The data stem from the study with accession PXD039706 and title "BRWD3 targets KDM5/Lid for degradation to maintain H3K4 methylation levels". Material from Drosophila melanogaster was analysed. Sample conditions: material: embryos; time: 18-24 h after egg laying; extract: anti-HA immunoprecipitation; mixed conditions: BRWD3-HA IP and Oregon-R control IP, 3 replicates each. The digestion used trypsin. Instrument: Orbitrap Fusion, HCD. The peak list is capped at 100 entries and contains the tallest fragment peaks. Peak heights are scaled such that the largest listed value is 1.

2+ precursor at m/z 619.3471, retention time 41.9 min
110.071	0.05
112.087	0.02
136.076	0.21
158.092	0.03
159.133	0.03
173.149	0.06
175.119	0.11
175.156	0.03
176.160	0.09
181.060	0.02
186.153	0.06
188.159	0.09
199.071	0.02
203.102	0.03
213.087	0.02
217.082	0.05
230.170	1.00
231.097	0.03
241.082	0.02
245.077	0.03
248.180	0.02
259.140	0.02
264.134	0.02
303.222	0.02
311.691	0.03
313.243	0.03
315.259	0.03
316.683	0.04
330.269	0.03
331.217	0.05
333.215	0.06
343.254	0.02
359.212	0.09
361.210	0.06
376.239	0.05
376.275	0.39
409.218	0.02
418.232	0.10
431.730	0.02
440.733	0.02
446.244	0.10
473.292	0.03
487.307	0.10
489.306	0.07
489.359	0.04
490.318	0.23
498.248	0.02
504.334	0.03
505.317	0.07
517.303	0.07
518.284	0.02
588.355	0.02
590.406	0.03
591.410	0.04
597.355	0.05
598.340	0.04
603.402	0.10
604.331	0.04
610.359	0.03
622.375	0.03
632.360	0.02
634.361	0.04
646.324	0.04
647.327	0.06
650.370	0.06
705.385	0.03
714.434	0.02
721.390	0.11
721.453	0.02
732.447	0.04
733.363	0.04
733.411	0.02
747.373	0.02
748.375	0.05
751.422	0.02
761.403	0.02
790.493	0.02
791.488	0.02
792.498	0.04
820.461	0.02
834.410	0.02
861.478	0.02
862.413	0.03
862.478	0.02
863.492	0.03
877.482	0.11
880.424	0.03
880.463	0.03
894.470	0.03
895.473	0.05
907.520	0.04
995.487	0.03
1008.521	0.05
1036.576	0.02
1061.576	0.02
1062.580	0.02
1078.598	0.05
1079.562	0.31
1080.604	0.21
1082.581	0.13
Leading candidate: [TMT6plex]-MGVSEEK[TMT6plex]
ID confidence: near certain, 99%
Calculated monoisotopic mass: 1236.6790 Da
Error: +0.5 ppm
Bonds covered: 6 of 6
What each peak is: {"y1": 376.275, "y2": 505.317, "y3": 634.361, "y4": 721.390, "y5": 820.461, "y6": 877.482, "b1": 361.210, "b2": 418.232, "b3": 517.303, "b4": 604.331, "b6": 862.413, "y2-H2O": 487.307, "a1": 333.215, "a3": 489.306, "cleaved tag": 230.170}